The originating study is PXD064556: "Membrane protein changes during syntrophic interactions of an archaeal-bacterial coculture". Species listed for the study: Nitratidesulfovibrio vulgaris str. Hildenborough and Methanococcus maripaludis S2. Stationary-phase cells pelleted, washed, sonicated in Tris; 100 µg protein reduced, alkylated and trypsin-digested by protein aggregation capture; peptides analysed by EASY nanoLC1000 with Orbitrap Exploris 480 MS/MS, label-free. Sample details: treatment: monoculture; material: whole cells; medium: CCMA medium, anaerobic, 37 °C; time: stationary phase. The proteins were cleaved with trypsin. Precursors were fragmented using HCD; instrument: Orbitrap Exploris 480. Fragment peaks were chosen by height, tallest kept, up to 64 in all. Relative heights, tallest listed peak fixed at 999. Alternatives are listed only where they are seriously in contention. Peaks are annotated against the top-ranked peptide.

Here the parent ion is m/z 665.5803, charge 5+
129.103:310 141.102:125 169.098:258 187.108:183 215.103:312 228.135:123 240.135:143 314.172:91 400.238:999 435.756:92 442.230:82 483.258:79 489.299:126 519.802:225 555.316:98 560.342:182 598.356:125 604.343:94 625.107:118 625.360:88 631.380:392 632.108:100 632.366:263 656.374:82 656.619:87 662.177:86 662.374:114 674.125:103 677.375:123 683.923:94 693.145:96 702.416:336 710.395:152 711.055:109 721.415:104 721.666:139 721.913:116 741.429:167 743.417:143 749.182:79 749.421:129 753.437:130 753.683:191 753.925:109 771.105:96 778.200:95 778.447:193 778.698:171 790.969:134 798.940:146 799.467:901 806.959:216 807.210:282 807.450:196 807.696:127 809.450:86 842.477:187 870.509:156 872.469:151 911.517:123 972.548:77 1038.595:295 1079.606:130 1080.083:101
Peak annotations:
  489.299 y4
  560.342 y5 +A
  631.380 y6 +A
  702.416 y7 +A
  799.467 y8 +P
  400.238 y8 2+
  870.509 y9 +A
  435.756 y9 2+
  1038.595 y11 +PA
  519.802 y11 2+
  741.429 y15 2+
  798.940 y16 2+ +D
  872.469 y17 2+ +F
  677.375 y20 3+ +ASK
  710.395 y21 3+ +V
  743.417 y22 3+ +V
  215.103 b2 +VD
  314.172 b3 +V
  442.230 b4 +Q
  555.316 b5 +L
  911.517 b8 +LKD
  598.356 b11 2+ +GKV
  790.969 b15 2+
  972.548 b18 2+ +FDT
  1079.606 b20 2+ +VD
  842.477 b24 3+
  129.103 y1-H2O
  632.366 y13-H2O 2+
  187.108 a2
  662.177 precursor-NH3 5+
  141.102 internal-PA-CO
  169.098 internal-PA
  228.135 internal-VQ
  240.135 internal-PAA
  662.374 precursor-NH3 5+ M+1
Peptide matches:
- VDVQLLKDGKVVASKFDTVDKPAAPAAATQLK | firm, 99%
Elemental formula: C149H251N39O46; Monoisotopic mass: 3322.8500 Da; Precursor error: +4.5 ppm; Intensity explained: 68%; Cleavages seen: 20 of 31; Taxon: Methanococcus maripaludis; Precursor neutral mass: 3322.865 Da